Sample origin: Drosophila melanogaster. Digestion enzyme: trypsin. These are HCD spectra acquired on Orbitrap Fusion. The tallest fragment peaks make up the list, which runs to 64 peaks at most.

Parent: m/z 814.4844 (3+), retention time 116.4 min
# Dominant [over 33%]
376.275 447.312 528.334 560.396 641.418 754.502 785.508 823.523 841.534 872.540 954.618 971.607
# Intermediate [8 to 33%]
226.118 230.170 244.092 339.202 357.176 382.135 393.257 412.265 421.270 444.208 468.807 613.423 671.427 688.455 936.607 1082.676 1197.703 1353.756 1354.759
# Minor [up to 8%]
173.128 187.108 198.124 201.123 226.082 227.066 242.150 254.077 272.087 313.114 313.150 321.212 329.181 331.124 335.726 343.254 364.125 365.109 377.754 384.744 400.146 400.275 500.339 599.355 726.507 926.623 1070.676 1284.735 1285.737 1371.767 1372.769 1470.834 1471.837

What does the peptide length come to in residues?
Residues: 19.

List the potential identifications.
[TMT6plex]-IGQILSIQDSSVVSPQLAK[TMT6plex]
Chance of being right: 99%

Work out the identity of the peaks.
376.28 y1, 447.31 y2, 560.40 y3, 688.46 y4, 785.51 y5, 393.26 y5^2, 872.54 y6, 971.61 y7, 1070.68 y8, 343.25 b1, 400.28 b2, 528.33 b3, 641.42 b4, 754.50 b5, 841.53 b6, 954.62 b7, 1082.68 b8, 1197.70 b9, 1284.74 b10, 1371.77 b11, 1470.83 b12, 671.43 y4-NH3, 384.74 y5-NH3^2, 823.52 b6-H2O, 936.61 b7-H2O, 1353.76 b11-H2O, 500.34 a3, 613.42 a4, 726.51 a5, 926.62 a7, 173.13 int. LS-CO, 187.11 int. SV, 198.12 int. PQ-CO, 201.12 int. LS, 226.12 int. PQ, 242.15 int. QI, 244.09 int. QD, 313.11 int. QDS-H2O, 313.15 int. SPQ, 329.18 int. SIQ, 331.12 int. QDS, 339.20 int. PQL, 357.18 int. IQD, 444.21 int. SIQD, 230.17 intact tag, 1285.74 b10 isotope, 1354.76 b11-H2O isotope, 1372.77 b11 isotope, 1471.84 b12 isotope

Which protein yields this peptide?
Coenzyme Q8 (Coq8, Q9VYI6), residues 295 to 313.

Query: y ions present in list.
y1, y2, y3, y4, y5, y6, y7 and y8.

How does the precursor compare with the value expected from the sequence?
Theory gives m/z 814.4842; the error is then +0.3 ppm.

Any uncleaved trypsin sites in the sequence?
There are none.